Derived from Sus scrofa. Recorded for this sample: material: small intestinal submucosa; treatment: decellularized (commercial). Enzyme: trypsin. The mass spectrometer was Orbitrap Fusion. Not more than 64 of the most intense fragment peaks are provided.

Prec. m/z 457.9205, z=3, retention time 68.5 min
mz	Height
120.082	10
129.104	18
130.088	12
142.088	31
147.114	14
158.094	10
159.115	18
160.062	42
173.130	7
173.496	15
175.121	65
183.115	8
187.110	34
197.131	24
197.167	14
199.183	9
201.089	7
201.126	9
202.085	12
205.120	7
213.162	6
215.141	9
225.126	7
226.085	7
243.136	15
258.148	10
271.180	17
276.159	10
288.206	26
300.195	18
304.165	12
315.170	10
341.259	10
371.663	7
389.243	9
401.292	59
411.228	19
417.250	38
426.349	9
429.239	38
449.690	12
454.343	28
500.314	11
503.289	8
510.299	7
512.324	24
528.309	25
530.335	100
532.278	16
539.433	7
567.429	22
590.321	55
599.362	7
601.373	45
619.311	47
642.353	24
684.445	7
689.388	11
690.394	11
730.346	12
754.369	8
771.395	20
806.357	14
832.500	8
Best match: K[+58.0055]LEVNEAELLR (0.75)
What each peak is:
175.121: y1
288.206: y2
401.292: y3
530.335: y4
601.373: y5
300.195: b2
429.239: b3
528.309: b4
642.353: b5
771.395: b6
158.094: y1-NH3
271.180: y2-NH3
512.324: y4-H2O
142.088: b2-NH3++
411.228: b3-H2O
510.299: b4-H2O
754.369: b6-NH3
590.321: b10-H2O++
159.115: a1
500.314: a4
201.089: int(EA)
215.141: int(LE-CO)
225.126: int(LE-H2O)
243.136: int(LE)